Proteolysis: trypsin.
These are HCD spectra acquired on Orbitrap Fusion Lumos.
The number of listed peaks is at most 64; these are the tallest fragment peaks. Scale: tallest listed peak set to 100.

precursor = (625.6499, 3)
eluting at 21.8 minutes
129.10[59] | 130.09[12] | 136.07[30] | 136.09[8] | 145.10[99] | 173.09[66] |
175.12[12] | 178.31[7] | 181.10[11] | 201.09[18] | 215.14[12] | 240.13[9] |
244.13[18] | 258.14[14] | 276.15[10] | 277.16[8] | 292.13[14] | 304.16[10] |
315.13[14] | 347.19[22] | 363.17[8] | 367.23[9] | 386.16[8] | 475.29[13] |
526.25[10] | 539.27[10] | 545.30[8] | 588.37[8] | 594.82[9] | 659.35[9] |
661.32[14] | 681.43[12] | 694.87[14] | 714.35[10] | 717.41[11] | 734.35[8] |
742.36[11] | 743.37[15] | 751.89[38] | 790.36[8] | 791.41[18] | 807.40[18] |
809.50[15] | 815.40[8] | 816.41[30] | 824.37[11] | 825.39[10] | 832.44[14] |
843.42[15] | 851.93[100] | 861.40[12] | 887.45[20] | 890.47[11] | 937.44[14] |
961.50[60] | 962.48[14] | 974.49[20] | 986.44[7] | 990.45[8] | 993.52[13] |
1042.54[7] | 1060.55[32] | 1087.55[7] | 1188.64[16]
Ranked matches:
  TAAENAEKVEDELKAEK (prob. 99%)
Mass error: +0.5 ppm
Explained intensity: 62%
Cleavages seen: 14 of 16
Neutral mass: 1873.928 Da
Peaks accounted for:
  129.10 y1-H2O
  130.09 y1-NH3
  145.10 a2
  173.09 b2
  201.09 AE internal
  244.13 b3
  258.14 y2-H2O
  276.15 y2
  315.13 AEN internal
  347.19 y3
  386.16 AAEN internal
  475.29 y4
  588.37 y5
  594.82 y10++
  659.35 y11++
  694.87 y12++
  717.41 y6
  743.37 y13-NH3++
  751.89 y13++
  807.40 y14-H2O++
  815.40 b8
  816.41 y14++
  832.44 y7
  843.42 y15-NH3++
  851.93 y15++
  887.45 y16++
  1042.54 y9-H2O
  1060.55 y9
  1188.64 y10